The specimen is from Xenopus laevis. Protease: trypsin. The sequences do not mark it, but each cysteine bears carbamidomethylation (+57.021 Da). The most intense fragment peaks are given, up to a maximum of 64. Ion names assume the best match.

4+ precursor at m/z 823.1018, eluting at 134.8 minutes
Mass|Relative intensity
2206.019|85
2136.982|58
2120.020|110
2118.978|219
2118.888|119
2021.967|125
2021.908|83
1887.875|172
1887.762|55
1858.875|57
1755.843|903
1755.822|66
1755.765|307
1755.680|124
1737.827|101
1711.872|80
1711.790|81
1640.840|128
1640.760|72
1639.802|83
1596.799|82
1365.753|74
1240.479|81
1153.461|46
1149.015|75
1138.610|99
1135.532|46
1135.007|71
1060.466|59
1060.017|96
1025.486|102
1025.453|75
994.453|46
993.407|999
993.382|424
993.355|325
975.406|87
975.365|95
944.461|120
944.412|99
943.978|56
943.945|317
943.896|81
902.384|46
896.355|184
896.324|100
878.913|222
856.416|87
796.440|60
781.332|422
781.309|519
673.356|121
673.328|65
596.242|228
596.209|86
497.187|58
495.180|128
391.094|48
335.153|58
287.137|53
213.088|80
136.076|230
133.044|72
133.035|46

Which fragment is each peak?
335.15 is y2; 495.18 is y3; 596.24 is y4; 781.31 is y6; 896.32 is y7; 993.38 is y8; 497.19 is y8(2+); 1153.46 is y9; 1240.48 is y10; 796.44 is b7; 1138.61 is b10; 1365.75 is b12; 1640.76 is b14; 1755.82 is b15; 943.95 is b16(2+); 1025.45 is b17(2+); 2136.98 is b18; 1149.02 is b19(2+); 975.37 is y8-H2O; 1737.83 is b15-H2O; 2118.98 is b18-H2O; 2120.02 is b18-NH3; 1060.02 is b18-H2O(2+); 1060.47 is b18-NH3(2+); 287.14 is int(GQT); 391.09 is int(CDD); 133.04 is Imm-C(cam); 136.08 is Imm-Y; 944.46 is b16(2+) M+1

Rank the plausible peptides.
#1 TPALRQEARDVQCDDMYSCPDGQTCCR 0.99

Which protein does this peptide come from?
Granulin L homeolog isoform X1 (grn.L, A0A1L8ES81), residues 579 to 605.